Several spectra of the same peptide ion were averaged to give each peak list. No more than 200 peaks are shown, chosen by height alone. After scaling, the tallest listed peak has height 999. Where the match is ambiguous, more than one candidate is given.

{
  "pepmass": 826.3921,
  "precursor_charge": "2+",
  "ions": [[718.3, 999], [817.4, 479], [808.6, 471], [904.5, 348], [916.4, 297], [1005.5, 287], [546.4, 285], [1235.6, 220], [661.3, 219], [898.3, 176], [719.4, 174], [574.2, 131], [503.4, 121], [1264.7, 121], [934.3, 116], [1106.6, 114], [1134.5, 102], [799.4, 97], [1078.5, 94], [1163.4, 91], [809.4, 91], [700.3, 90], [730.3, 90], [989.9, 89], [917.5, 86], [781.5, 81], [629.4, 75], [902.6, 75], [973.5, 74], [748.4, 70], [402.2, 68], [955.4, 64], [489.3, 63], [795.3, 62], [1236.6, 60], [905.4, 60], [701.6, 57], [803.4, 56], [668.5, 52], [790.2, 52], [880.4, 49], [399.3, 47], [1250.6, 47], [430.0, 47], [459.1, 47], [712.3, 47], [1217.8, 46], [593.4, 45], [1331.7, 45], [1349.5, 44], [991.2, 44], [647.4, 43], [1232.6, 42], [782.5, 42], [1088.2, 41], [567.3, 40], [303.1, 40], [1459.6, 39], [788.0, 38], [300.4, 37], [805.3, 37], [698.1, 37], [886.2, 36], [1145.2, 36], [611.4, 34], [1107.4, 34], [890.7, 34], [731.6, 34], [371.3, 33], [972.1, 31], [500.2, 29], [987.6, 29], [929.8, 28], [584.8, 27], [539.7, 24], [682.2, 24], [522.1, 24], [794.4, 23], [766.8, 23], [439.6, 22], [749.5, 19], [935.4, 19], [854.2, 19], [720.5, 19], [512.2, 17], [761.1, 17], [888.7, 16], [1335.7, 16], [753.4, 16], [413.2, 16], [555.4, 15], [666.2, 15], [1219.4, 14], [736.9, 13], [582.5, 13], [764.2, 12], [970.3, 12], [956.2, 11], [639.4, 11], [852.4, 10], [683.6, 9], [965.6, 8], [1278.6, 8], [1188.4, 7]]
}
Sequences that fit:
1) SETVTETSVGDGSVQR [0.99]
Calculated mass: 1650.7697 Da
Matched intensity: 58%
Cleavages seen: 10 of 15
Protein: Uncharacterized protein C13E7.08c (SPBC13E7.08c, Q9P6R2)
Position in protein: 402-417
Order taken from the database: S1-V4, S8-V9, Q15-R16
Matched peaks: 303.1 -> y2 | 399.3 -> b4-H2O | 402.2 -> y3 | 489.3 -> y4 | 500.2 -> b5-H2O | 503.4 -> y10 2+ | 546.4 -> y5 | 629.4 -> b6-H2O | 647.4 -> b6 | 661.3 -> y6 | 700.3 -> y7-H2O | 718.3 -> y7 | 719.4 -> y7 isotope | 730.3 -> b7-H2O | 748.4 -> b7 | 749.5 -> b7 isotope | 799.4 -> y8-H2O | 904.5 -> y9 | 905.4 -> y9 isotope | 916.4 -> b9-H2O | 917.5 -> b9-H2O isotope | 934.3 -> b9 | 935.4 -> b9 isotope | 973.5 -> b10-H2O | 1005.5 -> y10 | 1078.5 -> a11 | 1106.6 -> b11 | 1107.4 -> b11 isotope | 1134.5 -> y11 | 1163.4 -> b12 | 1232.6 -> b13-H2O | 1235.6 -> y12 | 1236.6 -> y12 isotope | 1250.6 -> b13 | 1349.5 -> b14 | 1459.6 -> b15-H2O

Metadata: Material from Schizosaccharomyces pombe was analysed. The fragmentation method was CID. The fragment scans are low resolution (about ±0.5 m/z).